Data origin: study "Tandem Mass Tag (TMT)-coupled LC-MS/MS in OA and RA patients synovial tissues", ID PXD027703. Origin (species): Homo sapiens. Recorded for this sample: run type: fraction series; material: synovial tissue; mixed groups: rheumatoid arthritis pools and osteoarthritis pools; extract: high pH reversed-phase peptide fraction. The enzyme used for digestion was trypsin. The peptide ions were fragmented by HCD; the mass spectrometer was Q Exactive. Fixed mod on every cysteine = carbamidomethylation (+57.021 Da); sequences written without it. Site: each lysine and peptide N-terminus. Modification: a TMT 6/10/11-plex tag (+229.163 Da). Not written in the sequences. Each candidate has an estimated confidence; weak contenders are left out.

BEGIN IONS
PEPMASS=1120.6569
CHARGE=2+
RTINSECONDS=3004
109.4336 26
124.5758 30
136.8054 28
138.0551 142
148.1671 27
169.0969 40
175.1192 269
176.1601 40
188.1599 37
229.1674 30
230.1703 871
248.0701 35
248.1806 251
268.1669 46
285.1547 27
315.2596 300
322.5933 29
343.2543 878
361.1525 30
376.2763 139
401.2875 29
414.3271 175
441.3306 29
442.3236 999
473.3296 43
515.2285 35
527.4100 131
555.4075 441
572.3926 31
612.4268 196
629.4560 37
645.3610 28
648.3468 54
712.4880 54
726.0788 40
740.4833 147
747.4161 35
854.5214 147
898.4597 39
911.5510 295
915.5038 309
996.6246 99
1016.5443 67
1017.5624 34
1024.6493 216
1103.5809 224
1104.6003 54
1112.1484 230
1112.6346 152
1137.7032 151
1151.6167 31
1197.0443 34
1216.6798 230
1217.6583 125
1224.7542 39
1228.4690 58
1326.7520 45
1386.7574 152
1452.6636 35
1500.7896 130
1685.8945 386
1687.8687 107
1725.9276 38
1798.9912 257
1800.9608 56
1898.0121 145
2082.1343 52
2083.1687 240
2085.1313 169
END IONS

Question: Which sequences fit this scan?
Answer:
- LVIGQNGILSTPAVSCIIR (99%)

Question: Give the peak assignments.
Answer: 169.0969 -> int. PA, 175.1192 -> y(1), 230.1703 -> intact tag, 248.0701 -> int. SC, 268.1669 -> int. PAV, 285.1547 -> int. NGI, 315.2596 -> a(1), 343.2543 -> b(1), 361.1525 -> int. SCI, 401.2875 -> y(3), 414.3271 -> a(2), 442.3236 -> b(2), 515.2285 -> int. PAVSC, 527.4100 -> a(3), 555.4075 -> b(3), 612.4268 -> b(4), 648.3468 -> y(5), 712.4880 -> a(5), 740.4833 -> b(5), 747.4161 -> y(6), 854.5214 -> b(6), 911.5510 -> b(7), 915.5038 -> y(8), 1016.5443 -> y(9), 1024.6493 -> b(8), 1103.5809 -> y(10), 1112.1484 -> prec-NH3++, 1137.7032 -> b(9), 1216.6798 -> y(11), 1224.7542 -> b(10), 1386.7574 -> y(13), 1685.8945 -> y(16), 1798.9912 -> y(17)